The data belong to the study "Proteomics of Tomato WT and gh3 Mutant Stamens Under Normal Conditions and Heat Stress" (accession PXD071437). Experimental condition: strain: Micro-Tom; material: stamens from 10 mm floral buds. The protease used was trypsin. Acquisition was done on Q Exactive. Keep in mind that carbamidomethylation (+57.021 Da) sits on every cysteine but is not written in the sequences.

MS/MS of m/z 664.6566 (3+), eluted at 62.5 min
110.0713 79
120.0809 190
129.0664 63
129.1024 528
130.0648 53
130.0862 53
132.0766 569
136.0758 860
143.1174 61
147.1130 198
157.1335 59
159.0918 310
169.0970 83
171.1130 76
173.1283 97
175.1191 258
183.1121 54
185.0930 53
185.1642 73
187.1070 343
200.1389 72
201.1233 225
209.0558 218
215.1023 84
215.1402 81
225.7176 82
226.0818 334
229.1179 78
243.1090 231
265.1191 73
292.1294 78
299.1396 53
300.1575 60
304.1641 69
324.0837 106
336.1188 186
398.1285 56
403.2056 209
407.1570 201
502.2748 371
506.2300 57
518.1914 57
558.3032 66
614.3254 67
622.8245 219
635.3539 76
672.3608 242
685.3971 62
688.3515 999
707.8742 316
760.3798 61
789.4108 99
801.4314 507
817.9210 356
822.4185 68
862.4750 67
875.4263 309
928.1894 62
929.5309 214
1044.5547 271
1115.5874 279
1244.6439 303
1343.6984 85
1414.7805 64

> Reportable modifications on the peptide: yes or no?
No, there is none to report.

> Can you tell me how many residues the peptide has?
Length: 17 residues.

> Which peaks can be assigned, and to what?
m/z 136.0758: immonium Y
m/z 143.1174: internal-AV-CO
m/z 159.0918: immonium W
m/z 171.1130: internal-AV
m/z 175.1191: y1
m/z 201.1233: internal-VE-CO
m/z 226.0818: b2-NH3
m/z 229.1179: internal-VE
m/z 243.1090: b2
m/z 292.1294: internal-GYA
m/z 300.1575: internal-AVE
m/z 336.1188: internal-DGY
m/z 398.1285: b4-NH3
m/z 403.2056: y3
m/z 407.1570: internal-DGYA
m/z 502.2748: y4
m/z 558.3032: y9^2
m/z 622.8245: y10^2
m/z 672.3608: y11^2
m/z 688.3515: y5
m/z 707.8742: y12^2
m/z 789.4108: y13^2
m/z 801.4314: y6
m/z 817.9210: y14^2
m/z 875.4263: y15^2
m/z 929.5309: y7
m/z 1044.5547: y8
m/z 1115.5874: y9
m/z 1244.6439: y10
m/z 1343.6984: y11

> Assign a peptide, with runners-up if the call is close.
NQDGYAVEADKIWVNNR 99%

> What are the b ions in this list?
b2.

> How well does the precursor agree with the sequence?
The computed m/z is 664.6572; the error is therefore -0.9 ppm.